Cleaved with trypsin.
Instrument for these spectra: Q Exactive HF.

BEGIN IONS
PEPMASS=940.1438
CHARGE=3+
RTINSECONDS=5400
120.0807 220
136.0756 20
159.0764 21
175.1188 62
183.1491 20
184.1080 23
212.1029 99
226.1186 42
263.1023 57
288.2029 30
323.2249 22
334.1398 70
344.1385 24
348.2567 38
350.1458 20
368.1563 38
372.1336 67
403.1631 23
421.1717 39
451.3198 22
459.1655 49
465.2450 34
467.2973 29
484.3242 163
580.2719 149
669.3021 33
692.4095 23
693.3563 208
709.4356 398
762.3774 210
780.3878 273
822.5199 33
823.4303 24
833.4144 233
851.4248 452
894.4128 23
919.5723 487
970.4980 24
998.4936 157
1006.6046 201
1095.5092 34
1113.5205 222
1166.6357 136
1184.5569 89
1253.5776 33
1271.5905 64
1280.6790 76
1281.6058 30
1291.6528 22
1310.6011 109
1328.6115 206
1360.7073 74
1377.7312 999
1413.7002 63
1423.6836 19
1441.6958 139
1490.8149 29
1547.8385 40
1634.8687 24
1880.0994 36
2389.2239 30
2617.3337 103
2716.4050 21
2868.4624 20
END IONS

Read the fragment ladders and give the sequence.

The precursor has m/z 940.1438 and charge 3+, which gives a neutral mass of 2817.410 Da.

The y ions, taken from the C-terminus, build up from water plus a proton (19.018):
y1 175.1188: +156.1010 = R
y2 288.2029: +113.0841 = L/I
y4 484.3242: +196.1213 = a gap, perhaps P + V
y6 709.4356: +225.1114 = a gap, perhaps P + Q
y7 822.5199: +113.0843 = L/I
y8 919.5723: +97.0524 = P
y9 1006.6046: +87.0323 = S
y10 1166.6357: +160.0311 = C(+57.02)
y11 1280.6790: +114.0433 = N
y12 1377.7312: +97.0522 = P
y13 1490.8149: +113.0837 = L/I
y14 1547.8385: +57.0236 = G
y15 1634.8687: +87.0302 = S
The whole peptide (MH+) lies 1183.55 above the last y ion, matching unidentified residues

b series | from N-terminus | start H+ (1.007):
b1 465.2450: +464.2377 = C(+57.02) with the terminal +304.21
b2 580.2719: +115.0269 = D
b3 693.3563: +113.0844 = L/I
b4 780.3878: +87.0315 = S
b5 851.4248: +71.0370 = A
b6 998.4936: +147.0688 = F
b7 1113.5205: +115.0269 = D
b8 1184.5569: +71.0364 = A
b9 1271.5905: +87.0336 = S
b10 1328.6115: +57.0210 = G
b11 1441.6958: +113.0843 = L/I

From these steps alone: [+304.2071]-C[+57.0215]DLSAFDASGLPNC[+57.0215]SPL<225.1114><196.1213>LR. L = Leu or Ile.

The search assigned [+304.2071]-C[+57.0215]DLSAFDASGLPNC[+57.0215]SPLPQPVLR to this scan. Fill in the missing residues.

PQ weighs 225.111, for the gap of 225.1114.
PV weighs 196.121, for the gap of 196.1213.
The peptide's calculated mass is 2817.411 Da.

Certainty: 99%
Fragment ions:
- 1377.73: y12
- 919.57: y8
- 851.42: b5
- 709.44: y6
- 780.39: b4
- 833.41: b5-H2O
- 1113.52: b7
- 120.08: F immonium
- 762.38: b4-H2O
- 693.36: b3
- 1328.61: b10
- 1006.60: y9
- 484.32: y4
- 998.49: b6
- 580.27: b2
- 1441.70: b11
- 1166.64: y10
- 1310.60: b10-H2O
- 212.10: int(PN)
- 1184.56: b8
- 1280.68: y11
- 1360.71: y12-NH3
- 334.14: int(AFD)
- 372.13: int(PNC[+57.0215])
- 1271.59: b9
- 1413.70: a11
- 175.12: y1
- 263.10: int(FD)
- 459.17: int(PNC[+57.0215]S)
- 226.12: int(PQ)
- 1547.84: y14
- 421.17: int(SAFD)
- 1095.51: b7-H2O
- 465.25: b1
- 669.30: int(PNC[+57.0215]SPL)
- 822.52: y7
- 1253.58: b9-H2O
- 288.20: y2
- 467.30: y4-NH3
- 1490.81: y13
- 970.50: a6
- 823.43: a5
- 1634.87: y15
- 692.41: y6-NH3
- 184.11: int(PN-CO)
- 159.08: int(SA)
- 1423.68: b11-H2O